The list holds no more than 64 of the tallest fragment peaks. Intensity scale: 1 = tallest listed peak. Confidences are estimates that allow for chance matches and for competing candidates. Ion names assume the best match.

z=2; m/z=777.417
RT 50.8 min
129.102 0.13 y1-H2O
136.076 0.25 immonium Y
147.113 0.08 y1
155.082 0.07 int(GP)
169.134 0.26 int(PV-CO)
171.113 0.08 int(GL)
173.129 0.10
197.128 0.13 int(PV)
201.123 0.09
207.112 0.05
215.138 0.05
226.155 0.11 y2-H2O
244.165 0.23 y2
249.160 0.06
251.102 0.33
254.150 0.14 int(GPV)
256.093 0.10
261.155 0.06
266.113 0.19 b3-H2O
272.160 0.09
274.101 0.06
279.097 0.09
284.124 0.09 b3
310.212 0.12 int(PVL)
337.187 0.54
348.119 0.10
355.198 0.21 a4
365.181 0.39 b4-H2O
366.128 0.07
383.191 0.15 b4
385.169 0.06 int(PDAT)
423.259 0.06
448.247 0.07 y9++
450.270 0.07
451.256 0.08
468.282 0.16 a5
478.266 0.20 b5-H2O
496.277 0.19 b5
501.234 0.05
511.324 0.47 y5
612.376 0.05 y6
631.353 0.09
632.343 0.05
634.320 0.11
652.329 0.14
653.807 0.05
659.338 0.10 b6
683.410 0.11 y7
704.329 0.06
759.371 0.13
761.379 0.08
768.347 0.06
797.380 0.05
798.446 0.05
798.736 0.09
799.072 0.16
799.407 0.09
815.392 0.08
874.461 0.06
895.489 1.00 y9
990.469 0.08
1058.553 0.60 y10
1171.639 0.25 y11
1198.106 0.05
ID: EGPVLYPDATPGLPK
Confidence: 99%
Also possible: none in contention
Calculated mass: 1552.8137 Da
Share of listed intensity explained: 62%
Bond coverage: 9 of 14
Species: Psylliodes chrysocephalus
Neutral mass: 1552.819 Da

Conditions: The material is from Psylliodes chrysocephalus. The sample: material: whole body, adult females (pool of 4). For digestion, trypsin was used. Mass spectrometer Q Exactive, fragmentation HCD.